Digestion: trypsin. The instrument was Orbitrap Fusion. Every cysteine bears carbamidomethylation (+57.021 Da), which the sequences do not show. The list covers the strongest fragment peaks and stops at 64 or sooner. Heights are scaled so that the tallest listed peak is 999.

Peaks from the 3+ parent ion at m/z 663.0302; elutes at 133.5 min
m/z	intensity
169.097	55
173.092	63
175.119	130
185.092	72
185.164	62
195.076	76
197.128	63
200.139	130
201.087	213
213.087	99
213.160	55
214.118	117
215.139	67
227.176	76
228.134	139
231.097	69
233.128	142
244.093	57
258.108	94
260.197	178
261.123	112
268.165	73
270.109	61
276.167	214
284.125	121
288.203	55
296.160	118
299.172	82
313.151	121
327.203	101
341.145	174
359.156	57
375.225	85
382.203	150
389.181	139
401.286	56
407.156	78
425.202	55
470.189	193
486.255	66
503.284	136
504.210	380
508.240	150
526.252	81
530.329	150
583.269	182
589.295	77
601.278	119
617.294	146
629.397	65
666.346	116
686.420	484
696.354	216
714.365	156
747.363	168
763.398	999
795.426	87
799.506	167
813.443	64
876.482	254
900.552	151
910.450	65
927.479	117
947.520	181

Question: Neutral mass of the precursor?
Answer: 1986.069 Da, found by subtracting 1.00728 from the m/z and multiplying the difference by 3.

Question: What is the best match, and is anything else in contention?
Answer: ETGAEILVNLALPYQDLK 99%

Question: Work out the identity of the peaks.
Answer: 173.092 AE-CO internal, 185.164 LV-CO internal, 200.139 NL-CO internal, 201.087 AE internal, 213.087 b_2-H2O, 213.160 LV internal, 214.118 VN internal, 227.176 IL internal, 228.134 NL internal, 231.097 b_2, 233.128 PY-CO internal, 244.093 QD internal, 258.108 GAE internal, 260.197 y_2, 261.123 PY internal, 270.109 b_3-H2O, 299.172 NLA internal, 327.203 LVN internal, 341.145 b_4-H2O, 359.156 b_4, 375.225 y_3, 382.203 y_6++, 389.181 PYQ internal, 407.156 YQD internal, 470.189 b_5-H2O, 486.255 y_4-NH3, 503.284 y_4, 504.210 PYQD internal, 583.269 b_6-H2O, 601.278 b_6, 617.294 PYQDL internal, 666.346 y_5, 696.354 b_7-H2O, 714.365 b_7, 763.398 y_6, 795.426 b_8-H2O, 813.443 b_8, 876.482 y_7, 910.450 b_9-NH3, 927.479 b_9, 947.520 y_8

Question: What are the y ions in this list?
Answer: y2, y3, y4, y5, y6, y7 and y8.

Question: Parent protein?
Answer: Saccharopine dehydrogenase (SPO0601, Q5LVU4, Ruegeria pomeroyi), residues 74 to 91.